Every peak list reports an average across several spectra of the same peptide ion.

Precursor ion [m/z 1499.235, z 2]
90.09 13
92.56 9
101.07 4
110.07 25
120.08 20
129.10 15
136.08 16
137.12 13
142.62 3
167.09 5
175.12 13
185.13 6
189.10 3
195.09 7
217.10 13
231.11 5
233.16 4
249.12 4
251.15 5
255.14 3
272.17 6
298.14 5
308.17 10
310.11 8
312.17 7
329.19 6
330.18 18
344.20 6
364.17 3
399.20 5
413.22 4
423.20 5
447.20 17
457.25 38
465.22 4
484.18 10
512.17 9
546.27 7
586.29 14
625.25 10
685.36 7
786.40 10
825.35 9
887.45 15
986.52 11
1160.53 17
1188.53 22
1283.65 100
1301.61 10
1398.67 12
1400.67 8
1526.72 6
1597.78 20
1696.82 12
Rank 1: ICLFTVSDDGHLVAQDPAEVTTVEGAGPR (confidence 0.99)
Modified residues: none; Chemical formula: C129H205N35O45S; Backbone bonds with an ion: 17 of 28; From protein: 6-phosphogluconolactonase (pgl, P52697); Position in protein: 151-179
Labelled peaks:
90.09 13 ?
92.56 9 ?
101.07 4 Imm-Q
110.07 25 Imm-H
120.08 20 Imm-F
129.10 15 ?
136.08 16 ?
137.12 13 ?
142.62 3 ?
167.09 5 int. GH-CO
175.12 13 y1
185.13 6 ?
189.10 3 a2
195.09 7 int. GH
217.10 13 b2
231.11 5 int. FT-H2O
233.16 4 ?
249.12 4 int. FT
251.15 5 int. HL
255.14 3 y2-NH3
272.17 6 y2
298.14 5 int. PAE
308.17 10 int. GHL
310.11 8 int. DGH
312.17 7 ?
329.19 6 y3
330.18 18 b3
344.20 6 ?
364.17 3 int. CLF
399.20 5 ?
413.22 4 ?
423.20 5 int. DGHL
447.20 17 ?
457.25 38 y5
465.22 4 int. CLFT
484.18 10 ?
512.17 9 ?
546.27 7 ?
586.29 14 y6
625.25 10 ?
685.36 7 y7
786.40 10 y8
825.35 9 ?
887.45 15 y9
986.52 11 y10
1160.53 17 a11
1188.53 22 b11
1283.65 100 y13
1301.61 10 b12
1398.67 12 y14
1400.67 8 b13
1526.72 6 y15
1597.78 20 y16
1696.82 12 y17

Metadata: Sample source (organism): Escherichia coli. Frag. method: HCD.